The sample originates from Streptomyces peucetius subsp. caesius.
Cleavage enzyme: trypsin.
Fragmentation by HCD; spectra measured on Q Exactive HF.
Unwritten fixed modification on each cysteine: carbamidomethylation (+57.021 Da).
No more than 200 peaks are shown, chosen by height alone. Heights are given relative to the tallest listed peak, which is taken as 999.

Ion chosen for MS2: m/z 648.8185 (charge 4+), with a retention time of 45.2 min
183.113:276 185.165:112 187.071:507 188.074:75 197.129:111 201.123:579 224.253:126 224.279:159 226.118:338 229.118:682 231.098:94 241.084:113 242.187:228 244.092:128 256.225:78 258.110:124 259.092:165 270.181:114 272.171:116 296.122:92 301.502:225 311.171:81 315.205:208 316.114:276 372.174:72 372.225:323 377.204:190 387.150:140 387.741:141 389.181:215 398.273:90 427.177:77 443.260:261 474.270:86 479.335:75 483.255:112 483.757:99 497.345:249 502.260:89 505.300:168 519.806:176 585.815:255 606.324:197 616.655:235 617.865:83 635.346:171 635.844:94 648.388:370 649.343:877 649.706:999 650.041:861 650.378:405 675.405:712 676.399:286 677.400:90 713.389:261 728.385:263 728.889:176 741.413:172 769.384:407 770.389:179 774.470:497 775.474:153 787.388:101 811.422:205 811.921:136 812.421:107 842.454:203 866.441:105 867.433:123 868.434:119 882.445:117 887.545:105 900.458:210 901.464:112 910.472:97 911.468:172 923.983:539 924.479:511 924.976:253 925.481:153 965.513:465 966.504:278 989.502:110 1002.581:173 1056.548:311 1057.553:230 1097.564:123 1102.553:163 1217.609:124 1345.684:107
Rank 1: LDAGEEMPQYLKDHPVYYAGPAK
Reliability: very high
Modifications: none | Theoretical neutral mass: 2591.2366 Da | Error: +3.2 ppm | Intensity explained: 35% | Precursor neutral mass: 2591.245 Da | Stretches of unproven order: L1-D2, A3-E6, P8-Q9, Y10-L11, P15-V16, P21-K23
Fragment ions: a2 201.123 | int(AGP) 226.118 | b2 229.118 | int(DAG) 244.092 | int(AGE) 258.110 | y3 315.205 | int(GEE) 316.114 | y4 372.225 | int(AGEE) 387.150 | int(PQY) 389.181 | y5 443.260 | y9++ 483.255 | y9++ isotope 483.757 | y6 606.324 | y7 769.384 | y7 isotope 770.389 | y14++ 811.422 | y14++ isotope 811.921 | y14++ 2nd isotope 812.421 | y15-H2O++ 866.441 | y16++ 923.983 | y16++ isotope 924.479 | y16++ 2nd isotope 924.976 | y16++ 3rd isotope 925.481 | y9 965.513 | y17++ 989.502 | y10 1102.553 | y11 1217.609 | y12 1345.684